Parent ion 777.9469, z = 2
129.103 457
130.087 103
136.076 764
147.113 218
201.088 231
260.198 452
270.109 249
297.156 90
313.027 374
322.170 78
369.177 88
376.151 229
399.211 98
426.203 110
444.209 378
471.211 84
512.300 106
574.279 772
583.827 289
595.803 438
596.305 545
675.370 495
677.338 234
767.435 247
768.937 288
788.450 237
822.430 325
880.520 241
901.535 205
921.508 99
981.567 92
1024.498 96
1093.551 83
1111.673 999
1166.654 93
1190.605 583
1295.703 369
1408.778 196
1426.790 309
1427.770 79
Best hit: KGEQ(deam)PLLLTNAELK (prob. 0.99)
Mass error: +8.2 ppm
Matched intensity: 53%
Bonds covered: 9 of 13
Species: Homo sapiens
Observed mass: 1553.879 Da
Peak annotations:
147.11,y1
260.20,y2
675.37,y6
788.45,y7
901.54,y8
1111.67,y10
1426.79,y13
444.21,b4
767.44,b7
880.52,b8
981.57,b9
1166.65,b11
583.83,b11++
1295.70,b12
1408.78,b13
129.10,y1-H2O
130.09,y1-NH3
297.16,b3-H2O
426.20,b4-H2O
768.94,parent-H2O++
201.09,int(AE)

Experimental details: Material from Homo sapiens was analysed. The peptides come from proteins digested with trypsin. For these spectra the fragmentation method was HCD.